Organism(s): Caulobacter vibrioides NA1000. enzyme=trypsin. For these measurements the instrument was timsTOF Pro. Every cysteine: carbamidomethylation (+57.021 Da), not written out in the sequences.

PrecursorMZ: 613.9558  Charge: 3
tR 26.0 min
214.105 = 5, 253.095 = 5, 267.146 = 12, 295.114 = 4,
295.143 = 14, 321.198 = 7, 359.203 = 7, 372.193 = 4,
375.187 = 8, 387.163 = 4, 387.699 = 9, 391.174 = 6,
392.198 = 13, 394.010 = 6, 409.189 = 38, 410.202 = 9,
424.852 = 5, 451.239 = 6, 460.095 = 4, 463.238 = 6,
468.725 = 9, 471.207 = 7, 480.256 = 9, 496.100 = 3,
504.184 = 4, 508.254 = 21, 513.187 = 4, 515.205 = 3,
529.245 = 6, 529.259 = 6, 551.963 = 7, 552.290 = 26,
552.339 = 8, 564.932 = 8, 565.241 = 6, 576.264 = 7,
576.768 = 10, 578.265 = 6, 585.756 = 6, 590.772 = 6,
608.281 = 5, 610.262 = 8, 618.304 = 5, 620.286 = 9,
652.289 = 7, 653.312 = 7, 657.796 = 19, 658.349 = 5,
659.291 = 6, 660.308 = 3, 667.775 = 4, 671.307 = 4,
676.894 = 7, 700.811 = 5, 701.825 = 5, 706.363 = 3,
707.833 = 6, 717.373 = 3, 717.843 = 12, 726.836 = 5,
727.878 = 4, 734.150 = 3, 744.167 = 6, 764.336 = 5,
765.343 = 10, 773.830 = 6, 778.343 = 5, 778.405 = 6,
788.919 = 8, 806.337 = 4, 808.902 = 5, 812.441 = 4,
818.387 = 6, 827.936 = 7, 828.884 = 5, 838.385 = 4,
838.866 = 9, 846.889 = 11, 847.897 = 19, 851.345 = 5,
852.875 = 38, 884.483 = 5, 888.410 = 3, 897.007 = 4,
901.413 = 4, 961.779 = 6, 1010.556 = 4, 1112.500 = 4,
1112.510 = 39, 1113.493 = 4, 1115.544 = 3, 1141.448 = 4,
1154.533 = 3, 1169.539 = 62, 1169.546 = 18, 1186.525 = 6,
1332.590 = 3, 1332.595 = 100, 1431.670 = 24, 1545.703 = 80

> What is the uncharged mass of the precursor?
The m/z less the proton mass (1.00728), all multiplied by 3, is 1838.846 Da.

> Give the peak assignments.
a(2) 267.146
b(2) 295.143
b(3)-H2O 391.174
y(4) 392.198
b(3) 409.189
a(4) 480.256
b(4) 508.254
y(15)^3 564.932
y(11)-H2O^2 576.264
y(11)-NH3^2 576.768
parent-NH3^3 608.281
b(5)-H2O 653.312
y(12)-H2O^2 657.796
b(5) 671.307
y(13)-NH3^2 707.833
b(15)-NH3^2 838.866
y(15)^2 846.889
y(8) 901.413
y(10) 1112.510
y(11) 1169.539
y(12) 1332.595
y(13) 1431.670
y(14) 1545.703

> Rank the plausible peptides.
FFNVYGPNEDHKGGMK [0.99]